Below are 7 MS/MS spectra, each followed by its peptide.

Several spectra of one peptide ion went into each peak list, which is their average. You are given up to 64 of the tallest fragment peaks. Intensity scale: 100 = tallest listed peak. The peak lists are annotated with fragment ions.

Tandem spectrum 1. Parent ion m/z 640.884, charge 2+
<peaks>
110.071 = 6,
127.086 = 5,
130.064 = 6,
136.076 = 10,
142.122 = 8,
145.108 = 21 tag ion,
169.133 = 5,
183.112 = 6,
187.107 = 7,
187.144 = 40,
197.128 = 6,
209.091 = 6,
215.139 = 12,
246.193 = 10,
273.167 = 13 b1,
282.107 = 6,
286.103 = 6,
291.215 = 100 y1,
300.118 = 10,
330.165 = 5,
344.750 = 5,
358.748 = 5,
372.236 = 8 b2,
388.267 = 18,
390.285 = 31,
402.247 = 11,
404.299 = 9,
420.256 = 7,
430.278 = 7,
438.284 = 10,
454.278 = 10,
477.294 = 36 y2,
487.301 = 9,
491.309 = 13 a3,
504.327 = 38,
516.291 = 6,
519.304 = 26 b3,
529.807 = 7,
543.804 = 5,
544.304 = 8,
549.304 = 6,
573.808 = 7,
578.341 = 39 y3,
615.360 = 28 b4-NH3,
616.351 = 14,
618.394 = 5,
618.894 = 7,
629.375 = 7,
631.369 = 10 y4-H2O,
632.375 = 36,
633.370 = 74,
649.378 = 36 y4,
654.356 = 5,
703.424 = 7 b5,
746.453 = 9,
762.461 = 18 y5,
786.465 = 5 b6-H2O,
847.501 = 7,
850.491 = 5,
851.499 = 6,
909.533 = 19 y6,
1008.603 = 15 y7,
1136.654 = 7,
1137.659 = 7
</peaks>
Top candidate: [iTRAQ4plex]-QVFLATWK[iTRAQ4plex], probability 99%
Chemical formula: C57[13C]6H97N13[15N]2O13
Backbone bonds with an ion: 7 of 7

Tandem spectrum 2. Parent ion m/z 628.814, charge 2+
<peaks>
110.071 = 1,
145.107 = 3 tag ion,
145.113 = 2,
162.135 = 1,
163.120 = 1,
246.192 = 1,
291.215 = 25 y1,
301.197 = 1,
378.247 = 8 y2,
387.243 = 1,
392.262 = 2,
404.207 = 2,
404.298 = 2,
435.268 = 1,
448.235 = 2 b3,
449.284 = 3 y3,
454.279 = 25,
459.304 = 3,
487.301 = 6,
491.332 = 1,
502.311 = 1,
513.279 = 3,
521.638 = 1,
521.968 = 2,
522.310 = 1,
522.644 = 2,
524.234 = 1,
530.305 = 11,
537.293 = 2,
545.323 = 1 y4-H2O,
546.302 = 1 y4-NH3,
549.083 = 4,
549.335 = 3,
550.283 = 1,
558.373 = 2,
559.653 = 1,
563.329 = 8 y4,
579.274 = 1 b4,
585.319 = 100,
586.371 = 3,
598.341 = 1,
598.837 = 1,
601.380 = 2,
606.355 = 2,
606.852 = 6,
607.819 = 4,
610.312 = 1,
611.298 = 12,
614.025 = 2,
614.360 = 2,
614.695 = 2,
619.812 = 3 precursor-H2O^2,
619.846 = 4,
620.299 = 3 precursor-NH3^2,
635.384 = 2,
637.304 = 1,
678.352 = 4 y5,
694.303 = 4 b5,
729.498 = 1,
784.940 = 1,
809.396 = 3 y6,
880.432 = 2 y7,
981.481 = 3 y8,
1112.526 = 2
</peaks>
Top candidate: [iTRAQ4plex]-MTAMDNASK[iTRAQ4plex], probability 99%
Chemical formula: C45[13C]6H89N13[15N]2O17S2
Backbone bonds with an ion: 8 of 8

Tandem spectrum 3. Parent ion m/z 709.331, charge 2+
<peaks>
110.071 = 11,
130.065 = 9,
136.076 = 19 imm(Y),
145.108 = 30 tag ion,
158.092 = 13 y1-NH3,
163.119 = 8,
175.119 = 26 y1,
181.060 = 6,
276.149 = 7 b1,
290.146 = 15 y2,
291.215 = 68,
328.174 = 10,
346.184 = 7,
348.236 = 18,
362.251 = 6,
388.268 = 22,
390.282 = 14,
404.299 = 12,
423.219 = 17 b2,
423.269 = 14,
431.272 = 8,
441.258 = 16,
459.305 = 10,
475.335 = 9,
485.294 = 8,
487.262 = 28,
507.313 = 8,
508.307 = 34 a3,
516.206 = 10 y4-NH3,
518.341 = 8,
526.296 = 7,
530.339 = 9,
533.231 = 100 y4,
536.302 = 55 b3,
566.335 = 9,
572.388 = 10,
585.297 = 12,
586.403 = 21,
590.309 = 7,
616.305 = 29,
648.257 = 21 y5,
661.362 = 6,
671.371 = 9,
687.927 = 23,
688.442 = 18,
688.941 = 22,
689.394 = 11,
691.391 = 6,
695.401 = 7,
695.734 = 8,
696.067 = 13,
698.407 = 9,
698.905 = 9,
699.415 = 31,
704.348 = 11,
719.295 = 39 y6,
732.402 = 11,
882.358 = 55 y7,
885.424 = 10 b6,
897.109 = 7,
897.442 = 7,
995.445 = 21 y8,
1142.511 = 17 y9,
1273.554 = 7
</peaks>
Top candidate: [iTRAQ4plex]-MFLYADNEDR, probability 99%
Chemical formula: C59[13C]3H92N15[15N]O20S
Backbone bonds with an ion: 8 of 9

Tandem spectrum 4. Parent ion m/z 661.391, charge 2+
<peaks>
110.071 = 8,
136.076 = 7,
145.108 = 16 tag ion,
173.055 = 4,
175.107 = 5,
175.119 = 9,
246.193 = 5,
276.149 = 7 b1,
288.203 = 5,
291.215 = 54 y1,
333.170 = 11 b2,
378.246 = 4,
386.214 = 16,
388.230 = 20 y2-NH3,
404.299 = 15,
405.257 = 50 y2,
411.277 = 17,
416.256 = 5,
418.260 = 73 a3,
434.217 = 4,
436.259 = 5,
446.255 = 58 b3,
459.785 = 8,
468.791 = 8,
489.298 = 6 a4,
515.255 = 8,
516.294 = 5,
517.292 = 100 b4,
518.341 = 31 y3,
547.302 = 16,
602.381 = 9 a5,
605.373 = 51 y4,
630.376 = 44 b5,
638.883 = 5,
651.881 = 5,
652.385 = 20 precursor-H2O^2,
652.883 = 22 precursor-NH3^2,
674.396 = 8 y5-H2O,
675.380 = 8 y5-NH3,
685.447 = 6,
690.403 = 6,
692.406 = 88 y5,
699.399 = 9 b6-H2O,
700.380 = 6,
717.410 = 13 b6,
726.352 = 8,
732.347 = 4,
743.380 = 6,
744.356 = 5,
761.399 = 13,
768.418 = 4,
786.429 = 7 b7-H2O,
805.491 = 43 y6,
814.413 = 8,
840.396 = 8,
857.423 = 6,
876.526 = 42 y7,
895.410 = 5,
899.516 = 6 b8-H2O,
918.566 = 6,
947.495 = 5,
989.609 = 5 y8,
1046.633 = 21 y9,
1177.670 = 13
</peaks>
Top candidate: [iTRAQ4plex]-MGLALSSLNK[iTRAQ4plex], probability 99%
Chemical formula: C52[13C]6H104N14[15N]2O16S
Backbone bonds with an ion: 9 of 9

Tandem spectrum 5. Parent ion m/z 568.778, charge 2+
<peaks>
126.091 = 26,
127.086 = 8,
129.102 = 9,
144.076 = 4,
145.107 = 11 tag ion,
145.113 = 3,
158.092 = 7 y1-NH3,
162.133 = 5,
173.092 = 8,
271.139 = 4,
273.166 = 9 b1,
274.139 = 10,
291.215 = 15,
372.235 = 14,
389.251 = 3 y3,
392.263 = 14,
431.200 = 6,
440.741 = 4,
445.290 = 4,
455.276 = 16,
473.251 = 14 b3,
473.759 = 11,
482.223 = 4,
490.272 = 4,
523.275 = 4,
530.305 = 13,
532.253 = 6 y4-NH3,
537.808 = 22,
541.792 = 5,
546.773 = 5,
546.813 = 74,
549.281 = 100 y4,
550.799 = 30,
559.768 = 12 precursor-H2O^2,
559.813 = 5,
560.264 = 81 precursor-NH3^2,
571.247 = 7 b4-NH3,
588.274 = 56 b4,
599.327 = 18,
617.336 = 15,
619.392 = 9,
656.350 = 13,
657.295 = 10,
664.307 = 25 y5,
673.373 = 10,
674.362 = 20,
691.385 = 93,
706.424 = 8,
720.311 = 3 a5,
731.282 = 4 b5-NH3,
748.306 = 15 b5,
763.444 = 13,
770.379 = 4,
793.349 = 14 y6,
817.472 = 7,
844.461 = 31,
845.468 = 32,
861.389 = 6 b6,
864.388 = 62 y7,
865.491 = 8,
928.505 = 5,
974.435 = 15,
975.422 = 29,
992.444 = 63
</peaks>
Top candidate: [iTRAQ4plex]-QAEDC[Carbamidomethyl]ITR, probability 99%
Chemical formula: C42[13C]3H77N14[15N]O17S
Backbone bonds with an ion: 6 of 7

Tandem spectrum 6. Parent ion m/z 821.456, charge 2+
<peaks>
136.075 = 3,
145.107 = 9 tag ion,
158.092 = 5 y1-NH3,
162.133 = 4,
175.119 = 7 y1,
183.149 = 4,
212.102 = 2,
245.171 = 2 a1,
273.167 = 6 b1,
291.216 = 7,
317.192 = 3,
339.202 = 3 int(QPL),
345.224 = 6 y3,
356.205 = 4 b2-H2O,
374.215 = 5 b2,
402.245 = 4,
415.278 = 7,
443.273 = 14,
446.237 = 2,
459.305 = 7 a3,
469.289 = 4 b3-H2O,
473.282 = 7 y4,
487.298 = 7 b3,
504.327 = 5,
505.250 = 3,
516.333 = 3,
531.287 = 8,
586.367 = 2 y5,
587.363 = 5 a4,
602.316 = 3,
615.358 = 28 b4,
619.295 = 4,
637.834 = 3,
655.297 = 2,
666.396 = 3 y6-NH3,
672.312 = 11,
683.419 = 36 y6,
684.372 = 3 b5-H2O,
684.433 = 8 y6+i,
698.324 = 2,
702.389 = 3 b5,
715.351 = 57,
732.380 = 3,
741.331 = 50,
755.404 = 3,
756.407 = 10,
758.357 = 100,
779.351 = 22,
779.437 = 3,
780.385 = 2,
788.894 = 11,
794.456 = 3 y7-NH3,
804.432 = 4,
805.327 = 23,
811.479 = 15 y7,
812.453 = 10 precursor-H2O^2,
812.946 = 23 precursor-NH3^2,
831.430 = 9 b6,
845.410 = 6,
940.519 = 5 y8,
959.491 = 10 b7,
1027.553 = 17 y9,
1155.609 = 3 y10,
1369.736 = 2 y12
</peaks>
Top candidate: [iTRAQ4plex]-QTLQSEQPLQVAR, probability 99%
Chemical formula: C67[13C]3H120N21[15N]O23
Backbone bonds with an ion: 11 of 12

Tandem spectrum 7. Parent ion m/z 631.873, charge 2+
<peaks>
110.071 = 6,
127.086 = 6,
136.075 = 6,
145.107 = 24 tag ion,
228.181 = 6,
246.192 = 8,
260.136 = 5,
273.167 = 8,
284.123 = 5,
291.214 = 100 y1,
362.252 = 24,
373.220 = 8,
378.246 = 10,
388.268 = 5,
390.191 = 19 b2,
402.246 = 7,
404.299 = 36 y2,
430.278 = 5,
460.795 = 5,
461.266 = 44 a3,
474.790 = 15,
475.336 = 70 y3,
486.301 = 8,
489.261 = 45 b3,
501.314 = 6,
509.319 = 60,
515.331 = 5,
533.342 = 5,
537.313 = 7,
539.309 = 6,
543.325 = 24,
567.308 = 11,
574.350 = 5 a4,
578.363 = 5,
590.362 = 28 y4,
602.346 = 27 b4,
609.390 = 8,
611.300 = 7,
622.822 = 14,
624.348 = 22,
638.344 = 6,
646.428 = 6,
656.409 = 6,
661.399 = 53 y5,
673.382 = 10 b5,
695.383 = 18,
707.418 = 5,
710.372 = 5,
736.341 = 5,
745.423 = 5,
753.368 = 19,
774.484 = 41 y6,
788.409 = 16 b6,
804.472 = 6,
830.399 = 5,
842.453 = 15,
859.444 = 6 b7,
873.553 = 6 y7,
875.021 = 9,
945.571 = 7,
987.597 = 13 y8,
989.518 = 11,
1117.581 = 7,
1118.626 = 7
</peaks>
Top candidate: [iTRAQ4plex]-MNVLADALK[iTRAQ4plex], probability 99%
Chemical formula: C50[13C]6H99N13[15N]2O15S
Backbone bonds with an ion: 8 of 8

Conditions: The sample material stems from Plasmodium falciparum. Acquired with HCD fragmentation.